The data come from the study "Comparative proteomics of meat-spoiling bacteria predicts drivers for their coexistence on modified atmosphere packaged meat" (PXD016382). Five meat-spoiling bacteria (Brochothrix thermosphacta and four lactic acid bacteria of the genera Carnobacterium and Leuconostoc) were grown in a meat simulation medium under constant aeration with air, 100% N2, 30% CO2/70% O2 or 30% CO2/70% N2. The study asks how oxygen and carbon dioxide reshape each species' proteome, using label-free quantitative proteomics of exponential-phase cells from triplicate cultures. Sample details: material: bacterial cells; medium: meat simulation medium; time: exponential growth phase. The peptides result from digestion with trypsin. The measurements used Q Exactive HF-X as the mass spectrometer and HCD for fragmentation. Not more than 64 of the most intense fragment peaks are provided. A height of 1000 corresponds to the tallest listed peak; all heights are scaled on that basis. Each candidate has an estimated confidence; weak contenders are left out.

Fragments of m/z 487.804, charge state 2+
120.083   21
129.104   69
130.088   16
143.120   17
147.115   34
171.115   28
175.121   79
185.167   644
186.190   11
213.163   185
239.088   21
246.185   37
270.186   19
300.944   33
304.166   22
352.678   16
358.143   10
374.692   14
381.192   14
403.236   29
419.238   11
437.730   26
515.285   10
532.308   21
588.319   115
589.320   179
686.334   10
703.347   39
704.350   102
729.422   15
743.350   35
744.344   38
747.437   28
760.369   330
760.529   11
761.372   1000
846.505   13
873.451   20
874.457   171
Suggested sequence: KVATTIDVK
Match confidence: highly likely, 90%
Competing matches: n/a
PTMs: none; Calculated mass: 973.5808 Da; Intensity explained: 6%; Cleavages seen: 4 of 8; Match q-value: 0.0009; Measured neutral mass: 973.593 Da; Residues whose order the peaks leave open: A3-D7
Peak assignments:
120.083   21 (?)
129.104   69 (y(1)-18)
130.088   16 (y(1)-17)
143.120   17 (?)
147.115   34 (y(1))
171.115   28 (?)
175.121   79 (?)
185.167   644 (?)
186.190   11 (?)
213.163   185 (?)
239.088   21 (?)
246.185   37 (y(2))
270.186   19 (?)
300.944   33 (?)
304.166   22 (?)
352.678   16 (?)
358.143   10 (?)
374.692   14 (?)
381.192   14 (?)
403.236   29 (?)
419.238   11 (?)
437.730   26 (?)
515.285   10 (?)
532.308   21 (?)
588.319   115 (?)
589.320   179 (?)
686.334   10 (?)
703.347   39 (?)
704.350   102 (?)
729.422   15 (b(7))
743.350   35 (?)
744.344   38 (?)
747.437   28 (y(7))
760.369   330 (?)
760.529   11 (?)
761.372   1000 (?)
846.505   13 (y(8))
873.451   20 (?)
874.457   171 (?)